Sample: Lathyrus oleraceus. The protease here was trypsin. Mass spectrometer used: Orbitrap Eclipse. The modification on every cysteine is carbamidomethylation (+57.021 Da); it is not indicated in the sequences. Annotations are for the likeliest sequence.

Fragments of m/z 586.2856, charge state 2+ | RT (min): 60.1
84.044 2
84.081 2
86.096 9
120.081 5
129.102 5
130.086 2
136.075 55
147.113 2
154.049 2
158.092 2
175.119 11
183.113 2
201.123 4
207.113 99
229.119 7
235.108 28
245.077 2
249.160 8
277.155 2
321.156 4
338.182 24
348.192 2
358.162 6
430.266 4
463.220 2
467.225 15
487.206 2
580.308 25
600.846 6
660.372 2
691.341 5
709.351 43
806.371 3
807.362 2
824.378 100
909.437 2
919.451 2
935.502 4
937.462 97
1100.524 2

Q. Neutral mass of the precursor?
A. 1170.557 Da, the result of (m/z minus 1.00728) times 2.

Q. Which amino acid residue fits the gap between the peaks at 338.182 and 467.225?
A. The spacing comes out at 129.043. That corresponds to glutamate (E), residue mass 129.043.

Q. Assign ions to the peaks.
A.
84.044  immonium E-H2O
86.096  immonium L/I
136.075  immonium Y
158.092  y1-NH3
175.119  y1
201.123  int(LD-CO)
207.113  a2
229.119  int(LD)
235.108  b2
245.077  int(DE)
249.160  int(YL-CO)
277.155  int(YL)
321.156  y2-NH3
338.182  y2
348.192  b3
358.162  int(LDE)
463.220  b4
467.225  y3
487.206  int(DEIE)
580.308  y4
691.341  y5-H2O
709.351  y5
806.371  y6-H2O
824.378  y6
919.451  y7-H2O
937.462  y7
1100.524  y8

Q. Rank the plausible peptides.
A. {"AYLDEIEYR": 0.99}

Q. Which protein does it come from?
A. AIG1-type G domain-containing protein (KIW84_050071, A0A9D4WKN5, Pisum sativum), residues 835 to 843.